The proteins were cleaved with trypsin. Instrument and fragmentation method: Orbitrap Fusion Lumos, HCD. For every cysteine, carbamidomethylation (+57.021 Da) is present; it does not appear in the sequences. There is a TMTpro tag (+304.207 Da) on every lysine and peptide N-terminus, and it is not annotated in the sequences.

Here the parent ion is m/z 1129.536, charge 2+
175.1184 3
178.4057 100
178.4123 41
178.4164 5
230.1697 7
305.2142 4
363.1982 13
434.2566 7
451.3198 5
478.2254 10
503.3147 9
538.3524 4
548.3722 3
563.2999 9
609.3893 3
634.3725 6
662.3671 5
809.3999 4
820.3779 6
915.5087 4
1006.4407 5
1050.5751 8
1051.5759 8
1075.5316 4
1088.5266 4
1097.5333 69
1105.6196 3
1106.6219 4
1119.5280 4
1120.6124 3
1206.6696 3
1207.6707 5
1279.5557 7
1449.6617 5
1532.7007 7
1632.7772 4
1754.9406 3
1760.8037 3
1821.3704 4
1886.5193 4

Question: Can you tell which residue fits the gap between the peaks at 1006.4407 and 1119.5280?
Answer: The gap equals 113.0873 and corresponds to leucine or isoleucine (L/I), which has a residue mass of 113.0841.

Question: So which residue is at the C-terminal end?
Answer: Arginine, i.e. R.

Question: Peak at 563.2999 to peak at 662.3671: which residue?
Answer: The observed gap, 99.0672, agrees with the residue mass of valine (V), 99.0684.

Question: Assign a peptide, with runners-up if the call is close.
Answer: EEVM[+15.9949]GLCIGELNDDTSR
Match confidence: 99%

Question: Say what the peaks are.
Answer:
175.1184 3 y1
178.4057 100 ?
178.4123 41 ?
178.4164 5 ?
230.1697 7 ?
305.2142 4 tag ion
363.1982 13 y3
434.2566 7 b1
451.3198 5 ?
478.2254 10 y4
503.3147 9 ?
538.3524 4 ?
548.3722 3 ?
563.2999 9 b2
609.3893 3 ?
634.3725 6 a3
662.3671 5 b3
809.3999 4 b4
820.3779 6 y7
915.5087 4 b6-64
1006.4407 5 y9
1050.5751 8 ?
1051.5759 8 ?
1075.5316 4 ?
1088.5266 4 ?
1097.5333 69 prec-64^2+
1105.6196 3 ?
1106.6219 4 ?
1119.5280 4 y10
1120.6124 3 ?
1206.6696 3 ?
1207.6707 5 ?
1279.5557 7 y11
1449.6617 5 y13
1532.7007 7 y14-64
1632.7772 4 ?
1754.9406 3 ?
1760.8037 3 y16-64
1821.3704 4 ?
1886.5193 4 ?